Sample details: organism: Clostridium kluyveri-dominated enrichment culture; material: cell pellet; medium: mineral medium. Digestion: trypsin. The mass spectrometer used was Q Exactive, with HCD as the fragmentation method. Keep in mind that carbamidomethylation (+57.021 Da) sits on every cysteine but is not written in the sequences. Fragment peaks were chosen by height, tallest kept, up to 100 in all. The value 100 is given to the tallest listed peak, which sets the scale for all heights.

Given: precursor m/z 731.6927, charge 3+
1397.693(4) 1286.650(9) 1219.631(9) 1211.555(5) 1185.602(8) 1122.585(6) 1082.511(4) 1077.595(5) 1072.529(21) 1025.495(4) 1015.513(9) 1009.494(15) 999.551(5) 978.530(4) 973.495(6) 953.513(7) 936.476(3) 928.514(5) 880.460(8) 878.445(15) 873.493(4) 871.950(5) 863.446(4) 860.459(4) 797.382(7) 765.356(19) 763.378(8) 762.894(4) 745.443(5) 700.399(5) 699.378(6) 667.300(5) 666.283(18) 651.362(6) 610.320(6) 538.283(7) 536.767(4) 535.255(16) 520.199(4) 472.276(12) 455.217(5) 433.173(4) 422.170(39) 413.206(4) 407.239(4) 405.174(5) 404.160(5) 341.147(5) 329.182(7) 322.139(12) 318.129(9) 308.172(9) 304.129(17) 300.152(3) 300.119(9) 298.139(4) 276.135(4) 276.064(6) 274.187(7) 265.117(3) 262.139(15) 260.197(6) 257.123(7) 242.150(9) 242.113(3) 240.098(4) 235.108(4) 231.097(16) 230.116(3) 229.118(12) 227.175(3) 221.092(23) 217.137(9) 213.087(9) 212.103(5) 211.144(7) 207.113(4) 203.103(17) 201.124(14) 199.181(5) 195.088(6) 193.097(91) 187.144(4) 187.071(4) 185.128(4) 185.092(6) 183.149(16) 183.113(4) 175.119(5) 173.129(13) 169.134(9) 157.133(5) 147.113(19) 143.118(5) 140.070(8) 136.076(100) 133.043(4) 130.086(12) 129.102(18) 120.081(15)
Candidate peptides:
* GYTESLQQTIGHIVMICDK | 0.99
Modifications: only the fixed ones
Calculated monoisotopic mass: 2192.0606 Da
Mass error: -2.0 ppm
Intensity explained: 64%
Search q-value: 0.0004
Observed mass: 2192.056 Da
Interpreted peaks: y1-18 (129.102); y1-17 (130.086); imm(C(cam)) (133.043); imm(Y) (136.076); y1 (147.113); internal SL-28 (173.129); internal SL-18 (183.113); a2 (193.097); internal GH (195.088); internal SL (201.124); internal TE-28 (203.103); internal TE-18 (213.087); b2 (221.092); internal TE (231.097); internal LQ (242.150); internal QQ (257.123); y2 (262.139); internal YT (265.117); internal CD (276.064); internal TES-18 (300.119); b3-18 (304.129); internal IGH (308.172); internal TES (318.129); b3 (322.139); internal SLQ (329.182); y3-18 (404.160); internal GHIV (407.239); y3 (422.170); b4-18 (433.173); b5-18 (520.199); y4 (535.255); y9(2+) (536.767); y13-18(2+) (762.894); y13-17(2+) (763.378); y6 (765.356); y15-17(2+) (863.446); y15(2+) (871.950); y7 (878.445); y16(2+) (936.476); y8 (1015.513); y9 (1072.529); y10 (1185.602); y11 (1286.650); y12-17 (1397.693)